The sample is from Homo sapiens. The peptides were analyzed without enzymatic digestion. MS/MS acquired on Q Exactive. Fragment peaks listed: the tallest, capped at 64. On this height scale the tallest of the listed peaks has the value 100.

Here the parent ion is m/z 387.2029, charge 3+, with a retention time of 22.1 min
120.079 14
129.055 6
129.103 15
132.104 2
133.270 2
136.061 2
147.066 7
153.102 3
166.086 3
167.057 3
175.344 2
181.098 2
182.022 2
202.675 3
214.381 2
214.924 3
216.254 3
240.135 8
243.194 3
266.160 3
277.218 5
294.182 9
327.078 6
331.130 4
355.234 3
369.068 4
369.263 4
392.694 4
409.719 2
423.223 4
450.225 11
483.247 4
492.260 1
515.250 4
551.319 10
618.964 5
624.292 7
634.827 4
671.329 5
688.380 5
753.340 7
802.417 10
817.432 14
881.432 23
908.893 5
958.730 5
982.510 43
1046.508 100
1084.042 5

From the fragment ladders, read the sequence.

Given a precursor m/z of 387.2029 and a charge of 3+, the neutral mass equals 1158.587 Da.

Reading the y ions from the C-terminus, with water plus a proton (19.018) as the start:
y1 166.086: +147.068 = F
y2 294.182: +128.096 = K
y3 423.223: +129.041 = E
y4 551.319: +128.096 = K
y5 688.380: +137.061 = H
y6 802.417: +114.037 = N
y8 1046.508: +244.091 = a gap that may be M(+15.99) + P (this step gives no order)
Last y ion to MH+: 113.09 = L/I

Partial sequence: L(244.091 Da)NHKEKF. L stands for leucine or isoleucine, which have the same mass.

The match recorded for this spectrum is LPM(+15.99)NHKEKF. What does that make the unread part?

244.091: PM(+15.99), 244.088 by calculation
Total: 1158.586 Da calculated, 1158.587 Da from the precursor.

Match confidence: 0.99
What each peak is: 1046.51 = y(8), 982.51 = y(8)-CH4SO, 120.08 = immonium F, 551.32 = y(4), 802.42 = y(6), 294.18 = y(2), 624.29 = internal PM(+15.99)NHK, 688.38 = y(5), 423.22 = y(3), 515.25 = y(8)-NH3++, 166.09 = y(1)